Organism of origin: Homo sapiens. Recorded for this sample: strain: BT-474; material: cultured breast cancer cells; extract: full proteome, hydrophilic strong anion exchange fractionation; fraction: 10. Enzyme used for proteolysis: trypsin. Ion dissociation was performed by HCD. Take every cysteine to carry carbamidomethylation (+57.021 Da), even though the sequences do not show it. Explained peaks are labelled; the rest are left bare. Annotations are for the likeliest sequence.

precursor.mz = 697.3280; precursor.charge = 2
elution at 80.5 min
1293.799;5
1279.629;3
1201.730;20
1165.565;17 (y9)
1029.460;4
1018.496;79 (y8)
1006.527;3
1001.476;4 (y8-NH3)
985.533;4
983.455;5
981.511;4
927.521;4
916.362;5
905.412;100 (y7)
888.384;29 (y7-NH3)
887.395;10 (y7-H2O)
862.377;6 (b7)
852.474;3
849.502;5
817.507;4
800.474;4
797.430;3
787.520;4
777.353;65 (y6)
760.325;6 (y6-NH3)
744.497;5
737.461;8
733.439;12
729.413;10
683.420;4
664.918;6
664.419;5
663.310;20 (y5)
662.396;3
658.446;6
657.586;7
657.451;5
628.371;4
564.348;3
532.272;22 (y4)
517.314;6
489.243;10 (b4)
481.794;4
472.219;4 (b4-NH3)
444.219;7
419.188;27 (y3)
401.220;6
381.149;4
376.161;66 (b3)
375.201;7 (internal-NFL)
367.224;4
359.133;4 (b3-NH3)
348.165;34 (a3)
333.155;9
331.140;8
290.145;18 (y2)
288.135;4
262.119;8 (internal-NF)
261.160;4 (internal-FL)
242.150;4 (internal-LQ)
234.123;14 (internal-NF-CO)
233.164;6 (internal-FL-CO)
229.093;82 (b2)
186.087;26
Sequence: (+43.01)-ANFLQNMIEDR
Confidence: confident
Modifications: carbamylation on the N-terminus | Chemical formula: C58H92N18O20S | Error: -3.0 ppm | Matched intensity: 73% | From protein: Protein transport protein Sec24A (SEC24A, O95486) | Residues: 1063-1073 | Neutral mass: 1392.641 Da | Residues whose order the peaks leave open: A1-N2, D10-R11